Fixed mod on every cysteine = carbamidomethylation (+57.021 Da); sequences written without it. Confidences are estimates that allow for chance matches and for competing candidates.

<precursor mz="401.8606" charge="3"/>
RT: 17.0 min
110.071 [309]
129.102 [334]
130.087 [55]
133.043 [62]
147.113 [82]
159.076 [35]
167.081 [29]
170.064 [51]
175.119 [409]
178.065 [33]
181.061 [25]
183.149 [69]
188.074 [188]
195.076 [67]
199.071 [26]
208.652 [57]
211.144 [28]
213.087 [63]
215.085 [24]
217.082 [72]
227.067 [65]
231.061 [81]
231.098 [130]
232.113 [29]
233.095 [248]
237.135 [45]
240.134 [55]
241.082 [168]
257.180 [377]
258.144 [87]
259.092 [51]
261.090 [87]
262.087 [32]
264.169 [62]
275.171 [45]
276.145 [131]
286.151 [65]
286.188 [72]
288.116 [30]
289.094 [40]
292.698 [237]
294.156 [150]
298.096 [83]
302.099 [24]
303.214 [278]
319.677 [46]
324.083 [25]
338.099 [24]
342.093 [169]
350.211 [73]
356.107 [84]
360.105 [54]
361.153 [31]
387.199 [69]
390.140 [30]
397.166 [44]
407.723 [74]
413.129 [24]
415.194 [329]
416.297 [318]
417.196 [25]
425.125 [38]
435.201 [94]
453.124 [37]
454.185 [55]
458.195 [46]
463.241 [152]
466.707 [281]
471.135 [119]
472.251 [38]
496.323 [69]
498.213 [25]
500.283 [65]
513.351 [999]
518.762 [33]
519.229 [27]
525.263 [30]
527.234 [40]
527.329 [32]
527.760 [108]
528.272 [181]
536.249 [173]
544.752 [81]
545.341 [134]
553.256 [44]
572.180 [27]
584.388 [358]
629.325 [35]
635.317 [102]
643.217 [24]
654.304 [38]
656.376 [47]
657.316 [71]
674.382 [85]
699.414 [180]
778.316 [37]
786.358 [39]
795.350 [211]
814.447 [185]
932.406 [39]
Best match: MEEDDAPIKR
Conf.: very high, 99%
Elemental formula: C49H82N14O19S
Monoisotopic mass: 1202.5601 Da
Mass error: -0.1 ppm
Explained intensity: 48%
Bonds covered: 8 of 9
Order not fixed by the main ion series: M1-E2
Interpreted peaks: y1 = 175.119, y2 = 303.214, y3 = 416.297, y3^2 = 208.652, y4 = 513.351, y4^2 = 257.180, y5 = 584.388, y5^2 = 292.698, y6 = 699.414, y6^2 = 350.211, y7 = 814.447, y7^2 = 407.723, b2 = 261.090, y2-NH3 = 286.188, y4-NH3 = 496.323, y8-H2O^2 = 463.241, y9-H2O^2 = 527.760, a2 = 233.095, internal PI-CO = 183.149, internal PI = 211.144, internal DD = 231.061, internal EE-CO = 231.098, internal EE-H2O = 241.082, internal EE = 259.092, internal DDA = 302.099, internal EDD-H2O = 342.093, internal EDD = 360.105

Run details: Recorded for this sample: run type: standard. Fragmentation used: HCD. The peptides are synthetic standards.